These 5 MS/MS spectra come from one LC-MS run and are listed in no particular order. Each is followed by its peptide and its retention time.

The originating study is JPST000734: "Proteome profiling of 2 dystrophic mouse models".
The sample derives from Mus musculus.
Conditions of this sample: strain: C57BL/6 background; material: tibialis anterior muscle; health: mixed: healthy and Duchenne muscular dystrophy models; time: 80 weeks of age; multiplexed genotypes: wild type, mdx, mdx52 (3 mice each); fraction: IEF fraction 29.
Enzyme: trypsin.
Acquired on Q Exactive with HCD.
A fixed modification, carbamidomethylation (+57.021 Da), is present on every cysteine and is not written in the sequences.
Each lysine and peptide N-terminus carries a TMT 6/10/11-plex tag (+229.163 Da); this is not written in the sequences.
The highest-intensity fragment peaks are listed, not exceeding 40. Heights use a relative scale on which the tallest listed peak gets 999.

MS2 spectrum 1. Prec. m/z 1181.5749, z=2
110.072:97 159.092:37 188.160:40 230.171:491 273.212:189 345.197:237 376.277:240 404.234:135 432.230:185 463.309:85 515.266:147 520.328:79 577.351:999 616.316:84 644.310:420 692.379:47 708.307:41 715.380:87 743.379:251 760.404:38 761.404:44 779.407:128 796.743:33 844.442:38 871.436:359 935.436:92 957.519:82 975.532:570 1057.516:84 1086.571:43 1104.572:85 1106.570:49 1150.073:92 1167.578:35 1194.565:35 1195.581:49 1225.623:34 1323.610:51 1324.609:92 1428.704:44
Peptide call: DSM(+15.99)EVQWHEPVSDGGSK
Est. probability: 99%
Fragment matches:
y4+ 577.351
y8+ 975.532
whole tag 230.171
b4-CH4SO+ 644.310
b6-CH4SO+ 871.436
b5-CH4SO+ 743.379
y1+ 376.277
b1+ 345.197
b2+ 432.230
b3-CH4SO+ 515.266
a2+ 404.234
y6+ 779.407
immonium H 110.072
b6+ 935.436
y2+ 463.309
y9+ 1104.572
b7-CH4SO+ 1057.516
y8-H2O+ 957.519
y3+ 520.328
b9-CH4SO+ 1323.610
y5+ 692.379
y6-H2O+ 761.404
y9-H2O+ 1086.571
b4+ 708.307
immonium W 159.092
Retention time: 31.5 min

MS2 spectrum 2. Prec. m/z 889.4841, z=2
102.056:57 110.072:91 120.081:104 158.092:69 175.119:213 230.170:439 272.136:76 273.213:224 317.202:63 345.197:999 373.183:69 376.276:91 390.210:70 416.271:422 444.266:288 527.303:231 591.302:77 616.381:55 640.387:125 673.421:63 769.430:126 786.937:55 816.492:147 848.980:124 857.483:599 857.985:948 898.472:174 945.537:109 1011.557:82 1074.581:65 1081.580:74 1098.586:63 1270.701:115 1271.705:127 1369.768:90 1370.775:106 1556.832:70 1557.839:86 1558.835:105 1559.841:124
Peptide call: DVM(+15.99)LEELSLLTNR
Est. probability: 99%
Fragment matches:
b1+ 345.197
parent-CH4SO++ M+1 857.985
parent-CH4SO++ 857.483
whole tag 230.170
a2+ 416.271
b2+ 444.266
b3-CH4SO+ 527.303
y1+ 175.119
b6-CH4SO+ 898.472
y7+ 816.492
y11-CH4SO+ M+1 1271.705
b5-CH4SO+ 769.430
b4-CH4SO+ 640.387
y11-CH4SO+ 1270.701
y8+ 945.537
y12-CH4SO+ M+1 1370.775
y12-CH4SO+ 1369.768
b7-CH4SO+ 1011.557
b3+ 591.302
y2-NH3+ 272.136
y3+ 390.210
y3-NH3+ 373.183
y1-NH3+ 158.092
y9+ 1074.581
b8-CH4SO+ 1098.586
a1+ 317.202
immonium E 102.056
y5+ 616.381
Retention time: 55.4 min

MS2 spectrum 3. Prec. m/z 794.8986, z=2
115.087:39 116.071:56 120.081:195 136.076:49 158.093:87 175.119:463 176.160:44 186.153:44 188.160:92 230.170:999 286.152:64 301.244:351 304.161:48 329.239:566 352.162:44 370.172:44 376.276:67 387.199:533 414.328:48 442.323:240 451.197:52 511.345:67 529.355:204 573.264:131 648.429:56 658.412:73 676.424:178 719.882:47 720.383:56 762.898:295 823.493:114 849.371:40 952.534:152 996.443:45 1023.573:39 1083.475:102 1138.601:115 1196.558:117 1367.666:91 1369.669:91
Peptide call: VLSFFEADM(+15.99)ER
Est. probability: 99%
Fragment matches:
whole tag 230.170
b1+ 329.239
y3-CH4SO+ 387.199
y1+ 175.119
a1+ 301.244
parent-CH4SO++ 762.898
b2+ 442.323
b3+ 529.355
immonium F 120.081
b4+ 676.424
b6+ 952.534
y5-CH4SO+ 573.264
y10-CH4SO+ 1196.558
b8+ 1138.601
b5+ 823.493
y9-CH4SO+ 1083.475
y1-NH3+ 158.093
b4-H2O+ 658.412
b3-H2O+ 511.345
y2-H2O+ 286.152
a4+ 648.429
y3+ 451.197
a2+ 414.328
y2+ 304.161
y8-CH4SO+ 996.443
y7-CH4SO+ 849.371
b7+ 1023.573
Retention time: 54.7 min

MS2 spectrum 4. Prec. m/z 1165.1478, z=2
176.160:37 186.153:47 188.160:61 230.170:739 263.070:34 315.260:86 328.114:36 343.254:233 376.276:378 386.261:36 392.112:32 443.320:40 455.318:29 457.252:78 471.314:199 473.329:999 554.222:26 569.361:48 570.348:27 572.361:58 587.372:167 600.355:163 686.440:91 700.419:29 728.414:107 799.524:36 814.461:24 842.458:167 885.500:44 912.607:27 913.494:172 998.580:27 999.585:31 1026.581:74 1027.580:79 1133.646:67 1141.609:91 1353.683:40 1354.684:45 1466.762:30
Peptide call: LQEQNAIDM(+15.99)EIIVNPK
Est. probability: 99%
Fragment matches:
y2+ 473.329
whole tag 230.170
y1+ 376.276
b1+ 343.254
b2+ 471.314
b6+ 913.494
y3+ 587.372
b5+ 842.458
b3+ 600.355
b4+ 728.414
b8+ 1141.609
y4+ 686.440
a1+ 315.260
b7+ M+1 1027.580
b7+ 1026.581
a3+ 572.361
y3-H2O+ 569.361
b10-CH4SO+ M+1 1354.684
a6+ 885.500
b10-CH4SO+ 1353.683
a2+ 443.320
y5+ 799.524
int(DM(+15.99)) 263.070
int(DM(+15.99)E) 392.112
a7+ M+1 999.585
b11-CH4SO+ 1466.762
y2-H2O+ 455.318
a4+ 700.419
y3-NH3+ 570.348
y6+ 912.607
a7+ 998.580
a5+ 814.461
Retention time: 49.5 min

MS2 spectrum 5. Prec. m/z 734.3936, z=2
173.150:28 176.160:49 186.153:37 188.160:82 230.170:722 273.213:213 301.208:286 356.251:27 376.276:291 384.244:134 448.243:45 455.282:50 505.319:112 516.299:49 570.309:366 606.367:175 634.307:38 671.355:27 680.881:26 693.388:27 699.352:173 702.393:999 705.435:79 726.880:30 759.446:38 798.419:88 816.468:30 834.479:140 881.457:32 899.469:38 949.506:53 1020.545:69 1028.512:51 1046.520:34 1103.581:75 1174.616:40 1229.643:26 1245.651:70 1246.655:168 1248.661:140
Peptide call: AM(+15.99)ADEVTEK
Est. probability: 99%
Fragment matches:
parent-CH4SO++ 702.393
whole tag 230.170
b4-CH4SO+ 570.309
y1+ 376.276
b1+ 301.208
a1+ 273.213
y3+ 606.367
b5-CH4SO+ 699.352
y5+ 834.479
b2-CH4SO+ 384.244
y2+ 505.319
b6-CH4SO+ 798.419
y4+ 705.435
y8-CH4SO+ 1103.581
y7+ 1020.545
y6+ 949.506
b8-CH4SO+ 1028.512
b3-CH4SO+ 455.282
b2+ 448.243
b7-CH4SO+ 899.469
b4+ 634.307
y5-H2O+ 816.468
Retention time: 24.9 min